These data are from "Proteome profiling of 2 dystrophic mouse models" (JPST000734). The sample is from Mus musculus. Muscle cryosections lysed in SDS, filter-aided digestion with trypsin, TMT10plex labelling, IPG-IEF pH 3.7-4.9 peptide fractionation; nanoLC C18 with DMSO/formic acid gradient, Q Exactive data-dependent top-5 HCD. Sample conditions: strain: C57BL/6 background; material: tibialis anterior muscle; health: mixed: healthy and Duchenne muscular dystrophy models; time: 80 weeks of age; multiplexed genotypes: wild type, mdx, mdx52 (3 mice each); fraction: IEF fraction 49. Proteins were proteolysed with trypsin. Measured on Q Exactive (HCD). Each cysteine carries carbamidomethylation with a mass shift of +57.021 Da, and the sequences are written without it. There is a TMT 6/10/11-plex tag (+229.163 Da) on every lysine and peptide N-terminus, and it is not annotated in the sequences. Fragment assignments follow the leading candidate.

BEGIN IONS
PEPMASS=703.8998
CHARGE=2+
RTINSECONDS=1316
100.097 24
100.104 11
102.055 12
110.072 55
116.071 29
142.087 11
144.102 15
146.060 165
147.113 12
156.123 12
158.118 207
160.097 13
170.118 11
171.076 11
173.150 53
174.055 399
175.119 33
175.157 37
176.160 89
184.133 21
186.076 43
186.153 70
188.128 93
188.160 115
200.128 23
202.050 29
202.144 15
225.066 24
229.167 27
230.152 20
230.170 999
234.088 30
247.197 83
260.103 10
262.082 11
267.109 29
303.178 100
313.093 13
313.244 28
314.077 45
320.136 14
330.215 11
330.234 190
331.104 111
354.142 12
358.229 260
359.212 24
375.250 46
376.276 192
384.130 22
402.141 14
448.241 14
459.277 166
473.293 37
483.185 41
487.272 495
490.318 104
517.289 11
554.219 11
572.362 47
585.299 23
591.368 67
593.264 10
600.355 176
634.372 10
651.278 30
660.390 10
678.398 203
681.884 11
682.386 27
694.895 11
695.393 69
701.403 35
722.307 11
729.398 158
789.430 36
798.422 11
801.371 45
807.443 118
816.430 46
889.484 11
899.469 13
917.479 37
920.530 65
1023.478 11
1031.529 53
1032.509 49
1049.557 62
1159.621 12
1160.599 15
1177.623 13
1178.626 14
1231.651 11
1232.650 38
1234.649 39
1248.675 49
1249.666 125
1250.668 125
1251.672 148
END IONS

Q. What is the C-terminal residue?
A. Lysine, K.

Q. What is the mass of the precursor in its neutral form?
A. In daltons, 1405.785, from (m/z − 1.00728) × 2.

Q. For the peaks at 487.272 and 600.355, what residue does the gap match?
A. For a gap of 113.083, the match is leucine or isoleucine (L/I), with residue mass 113.084.

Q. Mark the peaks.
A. {"376.276": "y1", "490.318": "y2", "591.368": "y3", "678.398": "y4", "807.443": "y5", "920.530": "y6", "358.229": "b1", "487.272": "b2", "600.355": "b3", "729.398": "b4", "816.430": "b5", "917.479": "b6", "1031.529": "b7", "473.293": "y2-NH3", "660.390": "y4-H2O", "789.430": "y5-H2O", "798.422": "b5-H2O", "899.469": "b6-H2O", "330.234": "a1", "459.277": "a2", "572.362": "a3", "701.403": "a4", "889.484": "a6", "694.895": "precursor-H2O++", "102.055": "Imm-E", "230.170": "cleaved tag"}

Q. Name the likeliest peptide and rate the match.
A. QEIESTNK - 99%

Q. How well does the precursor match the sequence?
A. The theoretical value, m/z 703.8982, yields a relative error of +2.3 ppm.